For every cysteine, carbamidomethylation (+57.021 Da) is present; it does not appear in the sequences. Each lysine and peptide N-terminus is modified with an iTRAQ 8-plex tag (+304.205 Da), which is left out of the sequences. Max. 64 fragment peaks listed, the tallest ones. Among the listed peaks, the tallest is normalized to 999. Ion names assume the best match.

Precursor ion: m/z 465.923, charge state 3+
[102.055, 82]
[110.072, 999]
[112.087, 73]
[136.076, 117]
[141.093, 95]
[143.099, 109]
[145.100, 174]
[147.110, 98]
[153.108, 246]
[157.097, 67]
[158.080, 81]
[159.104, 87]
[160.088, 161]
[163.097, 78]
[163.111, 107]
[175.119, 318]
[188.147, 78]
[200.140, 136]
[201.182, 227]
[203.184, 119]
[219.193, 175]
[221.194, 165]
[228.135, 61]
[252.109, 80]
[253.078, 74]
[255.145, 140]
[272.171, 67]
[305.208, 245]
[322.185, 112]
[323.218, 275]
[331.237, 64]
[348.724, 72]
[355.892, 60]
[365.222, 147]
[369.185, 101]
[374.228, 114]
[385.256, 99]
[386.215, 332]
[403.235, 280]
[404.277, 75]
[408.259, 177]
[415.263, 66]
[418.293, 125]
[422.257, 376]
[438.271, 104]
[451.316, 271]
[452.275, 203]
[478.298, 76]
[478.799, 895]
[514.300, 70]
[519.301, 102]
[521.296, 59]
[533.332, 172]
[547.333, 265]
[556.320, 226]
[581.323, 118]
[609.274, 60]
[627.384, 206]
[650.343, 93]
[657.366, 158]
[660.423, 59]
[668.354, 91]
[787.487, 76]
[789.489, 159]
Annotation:
ion	m/z
y3	386.215
y1	175.119
y5	556.320
b1	452.275
y6	657.366
b2	581.323
y3-17	369.185
b3-18	650.343
b3	668.354
imm. E	102.055
imm. R-17	112.087
Assignment: FESATGLPNR (50%) / FESATGIPNR (50%)
These differ only by I and L, which have the same mass.
Measured neutral mass: 1394.747 Da

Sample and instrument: The origin of the sample is Penaeus vannamei. Digest: trypsin. The instrument was Q Exactive HF.